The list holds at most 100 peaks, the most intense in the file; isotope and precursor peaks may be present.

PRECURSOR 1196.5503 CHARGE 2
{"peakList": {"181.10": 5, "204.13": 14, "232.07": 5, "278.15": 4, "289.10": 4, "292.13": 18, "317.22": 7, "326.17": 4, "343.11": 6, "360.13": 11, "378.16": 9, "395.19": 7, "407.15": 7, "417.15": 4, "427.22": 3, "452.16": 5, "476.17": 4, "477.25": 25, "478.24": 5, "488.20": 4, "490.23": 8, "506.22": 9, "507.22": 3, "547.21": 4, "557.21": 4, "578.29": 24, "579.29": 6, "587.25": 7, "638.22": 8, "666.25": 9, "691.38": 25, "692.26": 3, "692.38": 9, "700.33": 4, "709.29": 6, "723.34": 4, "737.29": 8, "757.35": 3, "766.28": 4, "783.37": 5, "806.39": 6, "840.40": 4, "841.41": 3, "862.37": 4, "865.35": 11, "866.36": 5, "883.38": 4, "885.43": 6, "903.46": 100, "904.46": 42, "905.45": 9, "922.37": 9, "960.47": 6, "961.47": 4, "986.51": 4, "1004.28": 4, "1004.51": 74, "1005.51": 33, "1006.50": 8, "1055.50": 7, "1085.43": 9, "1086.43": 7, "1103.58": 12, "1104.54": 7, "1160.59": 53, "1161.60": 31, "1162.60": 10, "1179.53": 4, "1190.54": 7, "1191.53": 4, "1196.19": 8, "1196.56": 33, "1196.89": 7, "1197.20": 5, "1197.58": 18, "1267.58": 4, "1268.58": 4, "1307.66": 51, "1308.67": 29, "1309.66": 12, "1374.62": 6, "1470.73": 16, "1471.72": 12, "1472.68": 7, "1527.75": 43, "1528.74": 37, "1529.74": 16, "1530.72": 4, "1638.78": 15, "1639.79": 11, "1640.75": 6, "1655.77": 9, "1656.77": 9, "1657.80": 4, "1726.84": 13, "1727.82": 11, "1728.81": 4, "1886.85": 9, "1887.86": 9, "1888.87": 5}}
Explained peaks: y2 (204.13) | y3 (317.22) | y4 (477.25) | y5 (578.29) | y6 (691.38) | y8 (903.46) | y9 (1004.51) | y10 (1103.58) | y11 (1160.59) | y12 (1307.66) | y13 (1470.73) | y14 (1527.75) | y16 (1726.84) | y17 (1886.85) | b3 (378.16) | b4 (506.22) | b5 (666.25) | b6 (737.29) | b7 (865.35) | b8 (922.37) | b9 (1085.43) | y9-H2O (986.51) | y15-NH3 (1638.78) | internal C[Carbamidomethyl]A (232.07) | internal QC[Carbamidomethyl] (289.10) | internal YQ (292.13) | internal PDL (326.17) | internal QC[Carbamidomethyl]A (360.13) | internal DYQ (407.15) | internal TPDL (427.22) | internal YQC[Carbamidomethyl] (452.16) | internal PDLTC[Carbamidomethyl] (587.25) | internal PDLTC[Carbamidomethyl]L (700.33) | y5 13C (579.29) | y6 13C (692.38) | b7 13C (866.36) | y8 13C (904.46) | y9 13C (1005.51) | b9 13C (1086.43) | y11 13C (1161.60) | y11 13C2 (1162.60) | y12 13C (1308.67) | y12 13C2 (1309.66) | y13 13C (1471.72) | y14 13C (1528.74) | y14 13C2 (1529.74) | y15-NH3 13C (1639.79) | y17 13C (1887.86) | y17 13C2 (1888.87)
Ranked matches:
- VDYQC[Carbamidomethyl]AQGYFGVTPDLTC[Carbamidomethyl]LGK (prob. 0.99)
Modifications: carbamidomethylation on C5 and carbamidomethylation on C18
Elemental formula: C105H158N26O34S2
Calculated mass: 2391.0875 Da
Mass error: -0.6 ppm
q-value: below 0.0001
From protein: Glutamate-1-semialdehyde 2,1-aminomutase (hemL, A0ABM5LZJ0)
Protein's organism: Bacillus atrophaeus
Measured neutral mass: 2391.086 Da
Residues the ladder does not order: V1-Y3, P14-D15, G20-K21

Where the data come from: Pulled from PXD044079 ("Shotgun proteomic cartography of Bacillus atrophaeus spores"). The sample was obtained from Bacillus atrophaeus ATCC 9372. Conditions of this sample: strain: ATCC 9372; material: spores; extract: SDS-PAGE single band, trypsin digest. Digest: trypsin. Run on Q Exactive HF.